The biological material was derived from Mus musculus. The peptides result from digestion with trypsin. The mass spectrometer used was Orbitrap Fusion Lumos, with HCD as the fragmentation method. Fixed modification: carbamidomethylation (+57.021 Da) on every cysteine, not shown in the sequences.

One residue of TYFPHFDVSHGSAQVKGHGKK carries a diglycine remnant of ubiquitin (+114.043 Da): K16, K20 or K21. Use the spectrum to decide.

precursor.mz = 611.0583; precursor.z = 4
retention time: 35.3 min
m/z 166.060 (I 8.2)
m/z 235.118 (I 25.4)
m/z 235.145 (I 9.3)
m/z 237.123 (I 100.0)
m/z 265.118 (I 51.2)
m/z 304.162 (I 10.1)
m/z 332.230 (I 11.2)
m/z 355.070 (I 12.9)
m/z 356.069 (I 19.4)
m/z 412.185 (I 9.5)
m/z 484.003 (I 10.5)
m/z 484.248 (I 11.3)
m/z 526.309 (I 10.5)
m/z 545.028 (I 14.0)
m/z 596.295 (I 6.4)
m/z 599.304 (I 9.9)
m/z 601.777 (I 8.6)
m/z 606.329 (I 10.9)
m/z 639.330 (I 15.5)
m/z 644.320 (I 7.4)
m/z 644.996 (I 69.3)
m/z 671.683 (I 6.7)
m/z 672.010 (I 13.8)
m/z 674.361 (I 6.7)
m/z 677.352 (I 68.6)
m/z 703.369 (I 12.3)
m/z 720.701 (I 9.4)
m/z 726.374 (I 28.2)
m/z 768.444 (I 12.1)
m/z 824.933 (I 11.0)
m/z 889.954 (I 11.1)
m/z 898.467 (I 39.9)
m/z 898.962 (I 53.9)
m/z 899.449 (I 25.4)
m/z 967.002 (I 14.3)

The answer is K16, corresponding to TYFPHFDVSHGSAQVK[GG]GHGKK. Fits K16, not K20: y4(2+) at 235.145, y3 at 332.230 and y5 at 526.309. It is K16, and not K21, that fits y4(2+) at 235.145, y3 at 332.230 and y5 at 526.309.

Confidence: 95%
Peak annotations:
int(PH): 235.12
y4(2+): 235.15
a2: 237.12
b2: 265.12
y3: 332.23
b3: 412.19
y5: 526.31
y19(4+): 545.03
y16(3+): 599.30
y17(3+): 645.00
y12(2+): 674.36
y18(3+): 677.35
y19(3+): 726.37
y6: 768.44
y15(2+): 824.93
y16-NH3(2+): 889.95
y16(2+): 898.47
y16(2+) 13C: 898.96
y17(2+): 967.00